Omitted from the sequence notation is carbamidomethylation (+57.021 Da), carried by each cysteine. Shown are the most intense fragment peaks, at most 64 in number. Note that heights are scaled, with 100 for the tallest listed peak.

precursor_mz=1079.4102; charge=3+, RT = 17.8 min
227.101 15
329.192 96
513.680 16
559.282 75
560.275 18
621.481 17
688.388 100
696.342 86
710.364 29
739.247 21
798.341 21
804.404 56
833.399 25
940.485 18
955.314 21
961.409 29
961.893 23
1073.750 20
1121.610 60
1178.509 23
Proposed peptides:
1. CSCHGHSEACEPETGACQGCQHHTEGPR, probability 0.90
Modifications: only the fixed ones; Calculated mass: 3235.2131 Da; Share of listed intensity explained: 55%; Bond coverage: 9 of 27; Species: Homo sapiens; Precursor neutral mass: 3235.209 Da; Residues whose order the peaks leave open: C1-H6, S7-E8, C10-E11, P12-Q18, G19-Q21, T24-E25, G26-R28
Marked peaks: 227.10 int. EP, 329.19 y3, 513.68 b9++, 559.28 y5, 696.34 y6, 739.25 b6, 833.40 y7, 955.31 b8, 961.41 y17++, 1073.75 parent-NH3+++, 1178.51 y10

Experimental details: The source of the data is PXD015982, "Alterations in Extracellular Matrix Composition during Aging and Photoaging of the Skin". Source organism: Homo sapiens. Sample details: material: skin, forearm (sun-exposed). Enzyme: trypsin. The spectra were recorded on LTQ Orbitrap Velos.